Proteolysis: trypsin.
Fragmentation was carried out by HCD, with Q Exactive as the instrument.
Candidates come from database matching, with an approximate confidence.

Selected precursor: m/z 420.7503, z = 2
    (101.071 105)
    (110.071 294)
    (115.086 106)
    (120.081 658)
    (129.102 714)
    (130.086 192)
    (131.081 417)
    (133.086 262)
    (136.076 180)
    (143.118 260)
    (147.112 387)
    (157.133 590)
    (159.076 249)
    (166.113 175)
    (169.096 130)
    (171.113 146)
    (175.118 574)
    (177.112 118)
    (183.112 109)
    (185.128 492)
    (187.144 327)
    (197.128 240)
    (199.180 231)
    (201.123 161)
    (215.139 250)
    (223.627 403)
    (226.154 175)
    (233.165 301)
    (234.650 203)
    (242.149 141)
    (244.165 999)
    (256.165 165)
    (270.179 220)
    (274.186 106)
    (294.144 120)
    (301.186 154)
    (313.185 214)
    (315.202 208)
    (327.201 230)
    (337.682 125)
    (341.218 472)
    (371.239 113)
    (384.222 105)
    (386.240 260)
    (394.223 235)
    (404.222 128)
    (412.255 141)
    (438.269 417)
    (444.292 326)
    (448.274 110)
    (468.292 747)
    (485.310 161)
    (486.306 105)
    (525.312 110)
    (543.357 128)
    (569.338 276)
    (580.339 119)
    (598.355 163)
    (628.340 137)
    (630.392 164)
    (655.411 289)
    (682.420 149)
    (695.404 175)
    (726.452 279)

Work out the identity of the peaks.
- y1 +R, 175.118
- y2 +V, 274.186
- y3 +P, 371.239
- y4 +P, 468.292
- y4++, 234.650
- y5 +T, 569.338
- y6 +L, 682.420
- b2 +SA, 159.076
- a2, 131.081
- a3, 244.165

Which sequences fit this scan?
SALTPPVR
Reliability: 99%

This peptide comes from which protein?
RE36502p (CG12877, Q5BIE2), residues 502 to 509; it is shared, with other genes numbering 1.